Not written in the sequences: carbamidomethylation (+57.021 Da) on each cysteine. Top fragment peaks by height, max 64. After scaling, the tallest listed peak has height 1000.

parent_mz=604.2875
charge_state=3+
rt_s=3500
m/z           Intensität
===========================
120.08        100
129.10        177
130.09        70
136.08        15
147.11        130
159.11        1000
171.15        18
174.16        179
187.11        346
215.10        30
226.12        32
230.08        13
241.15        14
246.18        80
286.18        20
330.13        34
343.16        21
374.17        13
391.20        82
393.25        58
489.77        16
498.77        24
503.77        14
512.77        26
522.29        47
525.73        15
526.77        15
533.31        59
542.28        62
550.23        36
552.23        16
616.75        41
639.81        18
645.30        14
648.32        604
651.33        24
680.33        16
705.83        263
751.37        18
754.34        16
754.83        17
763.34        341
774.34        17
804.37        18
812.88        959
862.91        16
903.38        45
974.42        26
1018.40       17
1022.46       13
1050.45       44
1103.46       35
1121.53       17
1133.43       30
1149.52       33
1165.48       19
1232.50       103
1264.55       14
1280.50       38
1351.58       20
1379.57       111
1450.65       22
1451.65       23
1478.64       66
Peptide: SVVDDPDRFEEEFVK
Match confidence: 99%
Modifications: none | Chemical formula: C80H119N19O29 | Monoisotopic mass: 1809.8421 Da | Error: -0.8 ppm | Backbone bonds with an ion: 10 of 14 | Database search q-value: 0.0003 | Taxon: Candida albicans | Measured neutral mass: 1809.841 Da | Order not shown by the fragments: S1-V2, P6-D7, R8-E10
Fragment ions: y1 = 147.11 | y2 = 246.18 | y3 = 393.25 | y4 = 522.29 | y5 = 651.33 | y8^2+ = 542.28 | y10^2+ = 648.32 | y11^2+ = 705.83 | y12^2+ = 763.34 | y13^2+ = 812.88 | b2 = 187.11 | b3 = 286.18 | y1-H2O = 129.10 | y1-NH3 = 130.09 | y10-NH3^2+ = 639.81 | y12-H2O^2+ = 754.34 | y12-NH3^2+ = 754.83 | y13-NH3^2+ = 804.37 | b13-H2O^2+ = 774.34 | a2 = 159.11 | internal-VD = 215.10 | internal-VDD = 330.13 | internal-PDRFE = 645.30 | imm(F) = 120.08

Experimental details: Sample origin: Candida albicans. The sample: strain: SC5314; material: biofilm-derived extracellular vesicles; medium: RPMI 1640 with HEPES; time: 48 h biofilm growth. Digestion was done with trypsin. Acquisition instrument: Q Exactive HF.